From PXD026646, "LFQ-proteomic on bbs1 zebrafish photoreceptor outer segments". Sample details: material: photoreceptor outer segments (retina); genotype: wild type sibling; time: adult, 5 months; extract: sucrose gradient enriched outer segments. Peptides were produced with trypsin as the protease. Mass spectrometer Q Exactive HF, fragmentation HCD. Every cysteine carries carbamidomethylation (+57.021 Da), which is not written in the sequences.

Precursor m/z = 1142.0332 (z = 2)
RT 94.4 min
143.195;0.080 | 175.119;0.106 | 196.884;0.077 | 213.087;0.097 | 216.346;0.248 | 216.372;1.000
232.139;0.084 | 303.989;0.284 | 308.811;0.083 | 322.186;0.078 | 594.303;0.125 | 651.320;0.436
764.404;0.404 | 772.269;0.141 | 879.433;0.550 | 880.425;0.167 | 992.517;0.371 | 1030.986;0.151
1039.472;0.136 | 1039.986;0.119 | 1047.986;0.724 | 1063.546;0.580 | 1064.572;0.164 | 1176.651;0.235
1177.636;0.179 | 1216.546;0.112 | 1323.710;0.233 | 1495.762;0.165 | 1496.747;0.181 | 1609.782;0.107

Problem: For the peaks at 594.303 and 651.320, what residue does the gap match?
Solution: A residue mass of 57.021, that of glycine (G), matches the observed gap of 57.017.

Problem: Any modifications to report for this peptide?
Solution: No, there is none to report.

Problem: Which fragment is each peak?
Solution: [(175.119, "y1"), (213.087, "internal-PD"), (322.186, "y2"), (594.303, "y5"), (651.320, "y6"), (764.404, "y7"), (879.433, "y8"), (992.517, "y9"), (1039.472, "y20-17^2"), (1047.986, "y20^2"), (1063.546, "y10"), (1176.651, "y11"), (1323.710, "y12"), (1495.762, "y14"), (1609.782, "y15")]

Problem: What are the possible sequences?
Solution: STPDGSENGDFLALDLGGTNFR
ID confidence: 99%

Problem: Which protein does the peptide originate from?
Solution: hexokinase (hk1, Q7ZUM3), residues 518 to 539.

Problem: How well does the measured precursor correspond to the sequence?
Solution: Compared with the calculated m/z (1142.0298), the error amounts to +2.9 ppm.

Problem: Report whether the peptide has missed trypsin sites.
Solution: It has none.